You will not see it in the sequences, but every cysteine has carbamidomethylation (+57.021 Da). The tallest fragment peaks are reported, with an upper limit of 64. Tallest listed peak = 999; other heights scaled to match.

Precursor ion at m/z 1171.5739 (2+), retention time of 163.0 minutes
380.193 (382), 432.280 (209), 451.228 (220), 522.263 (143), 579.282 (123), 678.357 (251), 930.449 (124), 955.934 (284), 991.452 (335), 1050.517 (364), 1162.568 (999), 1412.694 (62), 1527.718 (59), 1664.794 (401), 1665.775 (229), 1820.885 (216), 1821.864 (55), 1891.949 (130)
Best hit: EIHAAGVHDFGENYLQEALTK
Assignment confidence: confident, 99%
Modifications: none | Calculated mass: 2341.1339 Da | Mass error: -0.3 ppm | Explained intensity: 94% | Protein match: Pyridoxal phosphate homeostasis protein (PP_5094, Q88CT6) | Residues: 45-65 | Precursor neutral mass: 2341.133 Da
Assignments: y4 432.280, y12 1412.694, y13 1527.718, y14 1664.794, y16 1820.885, y17 1891.949, y19²⁺ 1050.517, b3 380.193, b4 451.228, b5 522.263, b6 579.282, b7 678.357, b9 930.449, b17²⁺ 955.934, b18²⁺ 991.452, parent-H2O²⁺ 1162.568

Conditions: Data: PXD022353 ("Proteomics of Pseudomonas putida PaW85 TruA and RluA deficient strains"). This sample is of Pseudomonas putida KT2440 origin. The peptides come from proteins digested with trypsin. Acquisition instrument: LTQ Orbitrap XL.